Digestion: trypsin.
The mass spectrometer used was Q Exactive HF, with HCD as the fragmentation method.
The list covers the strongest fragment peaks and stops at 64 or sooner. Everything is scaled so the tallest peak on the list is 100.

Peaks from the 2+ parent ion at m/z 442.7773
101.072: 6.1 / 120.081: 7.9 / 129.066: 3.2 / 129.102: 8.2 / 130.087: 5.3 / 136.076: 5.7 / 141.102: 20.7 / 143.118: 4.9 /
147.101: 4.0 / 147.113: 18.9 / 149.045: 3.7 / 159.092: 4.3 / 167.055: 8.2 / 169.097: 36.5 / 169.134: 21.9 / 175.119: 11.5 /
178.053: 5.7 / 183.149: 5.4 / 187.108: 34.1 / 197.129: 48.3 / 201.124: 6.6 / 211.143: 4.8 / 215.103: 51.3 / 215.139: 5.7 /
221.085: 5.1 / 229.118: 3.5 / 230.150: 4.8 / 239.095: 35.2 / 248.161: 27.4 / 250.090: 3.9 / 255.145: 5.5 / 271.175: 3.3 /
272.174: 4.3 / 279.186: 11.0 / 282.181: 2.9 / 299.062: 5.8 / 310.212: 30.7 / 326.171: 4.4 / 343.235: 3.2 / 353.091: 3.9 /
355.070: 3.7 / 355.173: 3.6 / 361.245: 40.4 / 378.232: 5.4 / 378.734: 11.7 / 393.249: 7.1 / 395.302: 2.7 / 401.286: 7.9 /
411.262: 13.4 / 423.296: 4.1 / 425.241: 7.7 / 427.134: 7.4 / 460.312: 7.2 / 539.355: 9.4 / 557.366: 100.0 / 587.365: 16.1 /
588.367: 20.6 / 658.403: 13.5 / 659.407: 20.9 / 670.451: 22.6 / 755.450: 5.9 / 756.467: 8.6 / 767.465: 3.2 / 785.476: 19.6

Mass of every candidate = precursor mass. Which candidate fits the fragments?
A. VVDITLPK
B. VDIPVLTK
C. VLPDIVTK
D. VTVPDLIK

Option B.

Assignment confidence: 99%
Peaks accounted for: 129.10 is y1-H2O | 130.09 is y1-NH3 | 147.11 is y1 | 169.13 is internal-PV-CO | 183.15 is internal-IP-CO | 187.11 is a2 | 197.13 is internal-PV | 201.12 is internal-DI-CO | 211.14 is internal-IP | 215.10 is b2 | 215.14 is internal-LT | 229.12 is internal-DI | 230.15 is y2-H2O | 248.16 is y2 | 279.19 is y5^2 | 310.21 is internal-IPV | 326.17 is internal-DIP | 343.24 is y3-H2O | 361.25 is y3 | 411.26 is internal-PVLT | 423.30 is internal-IPVL | 425.24 is b4 | 460.31 is y4 | 539.36 is y5-H2O | 557.37 is y5 | 670.45 is y6 | 767.47 is y7-H2O | 785.48 is y7